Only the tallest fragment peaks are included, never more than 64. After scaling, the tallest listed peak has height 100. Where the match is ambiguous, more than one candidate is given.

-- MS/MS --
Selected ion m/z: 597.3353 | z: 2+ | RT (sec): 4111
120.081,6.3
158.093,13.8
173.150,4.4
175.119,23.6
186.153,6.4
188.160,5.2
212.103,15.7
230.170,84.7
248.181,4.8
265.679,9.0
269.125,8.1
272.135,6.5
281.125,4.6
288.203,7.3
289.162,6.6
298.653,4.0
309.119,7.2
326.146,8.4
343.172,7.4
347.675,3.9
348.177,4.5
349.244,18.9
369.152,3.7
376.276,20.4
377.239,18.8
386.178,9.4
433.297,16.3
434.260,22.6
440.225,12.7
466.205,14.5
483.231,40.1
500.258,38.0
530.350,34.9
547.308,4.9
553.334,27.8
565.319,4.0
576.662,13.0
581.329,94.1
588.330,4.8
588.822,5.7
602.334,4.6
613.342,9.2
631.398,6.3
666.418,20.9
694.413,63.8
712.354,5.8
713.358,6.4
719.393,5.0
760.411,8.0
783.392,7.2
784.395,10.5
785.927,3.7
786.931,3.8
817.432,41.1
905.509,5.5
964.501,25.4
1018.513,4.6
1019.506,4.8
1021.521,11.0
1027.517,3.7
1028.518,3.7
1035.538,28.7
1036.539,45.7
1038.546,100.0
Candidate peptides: {"[TMT6plex]-FGFIPNGGR": "99%"}
PTMs: a TMT 6/10/11-plex tag on the N-terminus
Elemental formula: C53[13C]4H85N14[15N]O13
Monoisotopic mass: 1192.6556 Da
Backbone bonds with an ion: 6 of 8
Neutral mass: 1192.656 Da
Ions assigned: y(1) (175.119), y(3) (289.162), y(5) (500.258), y(6) (613.342), y(7) (760.411), y(8) (817.432), b(1) (377.239), b(2) (434.260), b(3) (581.329), b(4) (694.413), b(6) (905.509), y(1)-NH3 (158.093), y(3)-NH3 (272.135), y(4)-NH3 (386.178), y(5)-NH3 (483.231), a(1) (349.244), a(3) (553.334), a(4) (666.418), p-H2O^2+ (588.330), p-NH3^2+ (588.822), int. PN (212.103), int. PNG (269.125), int. PNGG (326.146), immonium F (120.081), whole tag (230.170)

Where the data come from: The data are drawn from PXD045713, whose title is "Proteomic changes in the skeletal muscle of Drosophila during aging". The sample derives from Drosophila melanogaster. Sample conditions: run type: fraction series; strain: w1118; material: thorax (skeletal muscle), male; mixed conditions: age 1 week and 8 weeks; fraction: 14. Digest: trypsin. Precursors were fragmented using HCD; instrument: Orbitrap Fusion.